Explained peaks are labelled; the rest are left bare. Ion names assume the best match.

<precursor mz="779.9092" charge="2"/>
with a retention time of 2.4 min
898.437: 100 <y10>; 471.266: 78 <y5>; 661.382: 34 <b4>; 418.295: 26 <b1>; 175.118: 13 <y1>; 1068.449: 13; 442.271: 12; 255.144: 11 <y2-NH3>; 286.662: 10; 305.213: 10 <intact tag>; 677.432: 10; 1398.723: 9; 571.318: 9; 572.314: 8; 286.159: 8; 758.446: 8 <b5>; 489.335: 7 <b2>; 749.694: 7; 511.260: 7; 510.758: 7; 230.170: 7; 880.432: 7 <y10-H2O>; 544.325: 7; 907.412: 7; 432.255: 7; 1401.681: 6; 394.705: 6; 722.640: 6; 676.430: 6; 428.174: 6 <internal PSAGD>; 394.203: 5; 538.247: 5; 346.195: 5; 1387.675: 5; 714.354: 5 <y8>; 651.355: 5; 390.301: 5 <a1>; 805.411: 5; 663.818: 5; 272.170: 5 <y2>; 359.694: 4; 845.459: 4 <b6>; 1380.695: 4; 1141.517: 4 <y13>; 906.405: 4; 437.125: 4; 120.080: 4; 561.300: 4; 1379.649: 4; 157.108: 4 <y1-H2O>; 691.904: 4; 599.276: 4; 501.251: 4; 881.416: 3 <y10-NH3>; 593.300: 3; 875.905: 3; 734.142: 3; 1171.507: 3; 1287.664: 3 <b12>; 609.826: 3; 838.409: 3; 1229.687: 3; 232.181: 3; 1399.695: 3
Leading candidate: (+304.21)-LAGDPSAGDGAAPR, 0.99
Theoretical neutral mass: 1557.8072 Da
Mass error: -2.1 ppm
Cleavages seen: 8 of 13
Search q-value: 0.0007
Neutral mass: 1557.804 Da
Probable co-eluting peptide: (+304.21)-HEFSVDM(+15.99)TC(+57.02)GGC(+57.02)AEAVSR, 3+, precursor 778.35. Ions: 432.255 = y4 | 561.300 = y5 | 571.318 = b2 | 805.411 = b4 | 906.405 = y9

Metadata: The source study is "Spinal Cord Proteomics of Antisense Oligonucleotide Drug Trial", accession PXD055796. The sample material stems from Homo sapiens. Sample details: run type: fraction series; material: spinal cord tissue; extract: high-pH reversed-phase peptide fraction; fraction: 54. Digestion was done with trypsin. Setup: Orbitrap Astral, HCD.